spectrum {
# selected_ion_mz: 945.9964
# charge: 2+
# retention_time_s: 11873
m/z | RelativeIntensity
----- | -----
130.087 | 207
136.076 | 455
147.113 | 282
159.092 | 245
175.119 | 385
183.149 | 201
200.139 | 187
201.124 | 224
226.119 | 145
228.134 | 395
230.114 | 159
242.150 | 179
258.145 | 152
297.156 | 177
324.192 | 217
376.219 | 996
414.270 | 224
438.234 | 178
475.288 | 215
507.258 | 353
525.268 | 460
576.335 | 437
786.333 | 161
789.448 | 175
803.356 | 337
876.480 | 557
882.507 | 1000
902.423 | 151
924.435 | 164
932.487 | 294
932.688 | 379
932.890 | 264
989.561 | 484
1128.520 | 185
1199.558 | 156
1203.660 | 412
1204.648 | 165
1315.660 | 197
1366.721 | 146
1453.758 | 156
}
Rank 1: [-17.0265]-QVLNSYDVLSNVTVTQK
Reliability: 0.99
Other possibilities: none found
Modified residues: cyclisation to pyroglutamate on the N-terminus | Formula: C83H135N21O29 | Theoretical neutral mass: 1889.9735 Da | Error: +2.5 ppm | Matched intensity: 66% | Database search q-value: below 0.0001 | Species: Drosophila melanogaster | Residues the ladder does not order: Q1-L3, N11-V12, T15-Q16
Ions assigned: {"147.113": "y1", "376.219": "y3", "475.288": "y4", "576.335": "y5", "789.448": "y7", "876.480": "y8", "989.561": "y9", "1203.660": "y11", "1366.721": "y12", "1453.758": "y13", "324.192": "b3", "438.234": "b4", "525.268": "b5", "803.356": "b7", "902.423": "b8", "1315.660": "b12", "130.087": "y1-NH3", "258.145": "y2-NH3", "507.258": "b5-H2O", "786.333": "b7-NH3", "1199.558": "b11-NH3", "200.139": "internal LN-CO", "201.124": "internal LS", "228.134": "internal LN", "230.114": "internal TQ", "136.076": "Y immonium"}

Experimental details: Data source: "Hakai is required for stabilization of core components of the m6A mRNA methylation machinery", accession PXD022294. The sample comes from Drosophila melanogaster. Sample details: strain: S2R+; material: cells; genotype: control knockdown (lacZ dsRNA). Proteins were digested with trypsin. Spectra from Q Exactive Plus, fragmentation method HCD.